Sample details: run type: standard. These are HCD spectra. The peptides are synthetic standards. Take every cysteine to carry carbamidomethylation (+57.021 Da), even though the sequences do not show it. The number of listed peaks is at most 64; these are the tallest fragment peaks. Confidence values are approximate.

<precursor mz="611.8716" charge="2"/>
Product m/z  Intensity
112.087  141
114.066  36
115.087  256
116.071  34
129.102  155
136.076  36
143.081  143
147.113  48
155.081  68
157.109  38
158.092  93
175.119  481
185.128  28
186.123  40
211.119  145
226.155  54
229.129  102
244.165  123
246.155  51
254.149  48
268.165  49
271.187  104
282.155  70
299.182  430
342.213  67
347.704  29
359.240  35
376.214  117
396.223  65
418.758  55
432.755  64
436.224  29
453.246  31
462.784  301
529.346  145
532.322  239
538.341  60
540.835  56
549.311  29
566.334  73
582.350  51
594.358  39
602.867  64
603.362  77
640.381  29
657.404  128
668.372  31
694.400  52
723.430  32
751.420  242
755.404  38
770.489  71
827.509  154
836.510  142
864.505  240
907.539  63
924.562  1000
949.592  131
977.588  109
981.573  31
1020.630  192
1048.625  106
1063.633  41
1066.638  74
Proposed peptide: AARPGLQGLLAR (very high)
Mods: none
Chemical formula: C53H95N19O14
Mass error: -1.6 ppm
Matched intensity: 84%
Backbone bonds with an ion: 10 of 11
What each peak is: {"924.562": "y9", "175.119": "y1", "299.182": "b3", "462.784": "y9++", "115.087": "a2", "751.420": "b8", "864.505": "b9", "532.322": "y10-NH3++", "1020.630": "a11", "827.509": "y8", "529.346": "y5", "143.081": "b2", "836.510": "a9", "112.087": "imm(R-NH3)", "949.592": "a10", "657.404": "y6", "376.214": "b8++", "977.588": "b10", "1048.625": "b11", "271.187": "a3", "229.129": "y2-NH3", "158.092": "y1-NH3", "603.362": "precursor-NH3++", "770.489": "y7", "282.155": "b3-NH3", "155.081": "internal-PG", "342.213": "y3-NH3", "396.223": "internal-PGLQ", "432.755": "b9++", "602.867": "precursor-H2O++", "907.539": "y9-NH3", "540.835": "y10++", "694.400": "b7", "246.155": "y2", "268.165": "internal-PGL", "1063.633": "y10-NH3", "157.109": "y1-H2O", "359.240": "y3", "723.430": "a8", "453.246": "internal-PGLQG", "347.704": "b7++", "640.381": "y6-NH3", "549.311": "b6-NH3", "185.128": "internal-LA"}